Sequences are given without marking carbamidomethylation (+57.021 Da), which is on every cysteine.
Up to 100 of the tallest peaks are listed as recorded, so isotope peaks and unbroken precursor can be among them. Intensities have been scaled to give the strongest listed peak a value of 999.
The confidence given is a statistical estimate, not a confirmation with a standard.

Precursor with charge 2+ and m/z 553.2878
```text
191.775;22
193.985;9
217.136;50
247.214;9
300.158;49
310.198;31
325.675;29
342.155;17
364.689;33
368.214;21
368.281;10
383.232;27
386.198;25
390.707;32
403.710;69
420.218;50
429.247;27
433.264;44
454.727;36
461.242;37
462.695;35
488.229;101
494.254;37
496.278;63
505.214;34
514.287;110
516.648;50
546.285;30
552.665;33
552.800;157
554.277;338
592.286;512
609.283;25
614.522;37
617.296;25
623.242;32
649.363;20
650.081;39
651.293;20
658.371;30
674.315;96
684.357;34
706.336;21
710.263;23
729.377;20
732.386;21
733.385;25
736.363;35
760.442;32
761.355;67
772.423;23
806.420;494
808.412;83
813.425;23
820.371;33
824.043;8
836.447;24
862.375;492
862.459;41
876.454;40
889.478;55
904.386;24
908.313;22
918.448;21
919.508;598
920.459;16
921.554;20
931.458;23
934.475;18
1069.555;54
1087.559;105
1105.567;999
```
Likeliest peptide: GEIK(hib)CSGIR (strong, 90%)
Intensity explained: 52%; Backbone bonds with an ion: 6 of 8; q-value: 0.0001; Species: Mus musculus; Observed mass: 1104.561 Da
Matched peaks: 1105.567 [parent]; 919.508 [y7]; 592.286 [y5]; 806.420 [y6]; 514.287 [b4]; 674.315 [b5]; 403.710 [y6²⁺]; 761.355 [b6]; 496.278 [b4-H2O]; 300.158 [b3]; 617.296 [EIK(hib)C internal]; 931.458 [b8]

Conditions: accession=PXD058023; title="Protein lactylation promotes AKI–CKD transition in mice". Species sampled: Mus musculus. Recorded for this sample: material: kidney. Enzyme used for proteolysis: trypsin. Note that the instrument was timsTOF Pro. Charge deconvolution was applied to those fragments whose charge was readable.